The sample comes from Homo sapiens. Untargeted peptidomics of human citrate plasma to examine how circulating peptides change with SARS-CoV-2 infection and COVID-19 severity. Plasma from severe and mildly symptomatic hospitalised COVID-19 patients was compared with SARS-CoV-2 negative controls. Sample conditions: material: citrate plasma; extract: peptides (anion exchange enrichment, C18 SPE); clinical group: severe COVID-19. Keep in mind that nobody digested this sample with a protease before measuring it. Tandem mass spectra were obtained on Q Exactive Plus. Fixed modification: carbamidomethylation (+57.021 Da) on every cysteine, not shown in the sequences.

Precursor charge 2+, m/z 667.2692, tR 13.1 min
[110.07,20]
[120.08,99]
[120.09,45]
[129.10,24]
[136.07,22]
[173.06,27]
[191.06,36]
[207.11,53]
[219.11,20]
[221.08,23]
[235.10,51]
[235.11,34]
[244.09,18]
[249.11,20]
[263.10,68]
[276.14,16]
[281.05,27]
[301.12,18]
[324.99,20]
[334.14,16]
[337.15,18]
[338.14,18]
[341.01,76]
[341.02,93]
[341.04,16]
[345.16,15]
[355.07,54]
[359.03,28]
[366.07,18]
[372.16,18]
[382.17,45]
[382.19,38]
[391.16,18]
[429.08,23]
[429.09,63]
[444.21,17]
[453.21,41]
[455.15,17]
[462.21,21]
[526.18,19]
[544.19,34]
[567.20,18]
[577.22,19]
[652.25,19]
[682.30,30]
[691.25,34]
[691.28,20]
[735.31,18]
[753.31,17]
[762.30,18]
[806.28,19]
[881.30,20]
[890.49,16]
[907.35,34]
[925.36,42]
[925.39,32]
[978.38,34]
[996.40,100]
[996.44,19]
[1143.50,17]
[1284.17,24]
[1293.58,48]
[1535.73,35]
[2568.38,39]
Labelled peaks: 996.40 b11 | 120.08 immonium F | 207.11 a2 | 235.10 b2 | 382.17 b3 | 925.36 b10 | 453.21 b4 | 191.06 y2 | 907.35 b10-H2O | 978.38 b11-H2O | 682.30 b7 | 173.06 y2-H2O | 136.07 immonium Y | 881.30 y10 | 806.28 y9-H2O | 652.25 y7 | 735.31 b8-H2O | 244.09 int GDA | 338.14 y3 | 391.16 y4-H2O | 753.31 b8 | 1143.50 b12 | 334.14 int DAF
Suggested sequence: AYFAGGDAGDAFDG (0.99)
Formula: C59H76N14O22; Precursor mass error: -1.5 ppm; Explained intensity: 39%; Backbone bonds with an ion: 8 of 13; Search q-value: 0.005; Protein: Fibrinogen gamma chain (FGG, P02679); Precursor neutral mass: 1332.524 Da; Stretches of unproven order: A1-Y2, G5-D7, G9-D10, D13-G14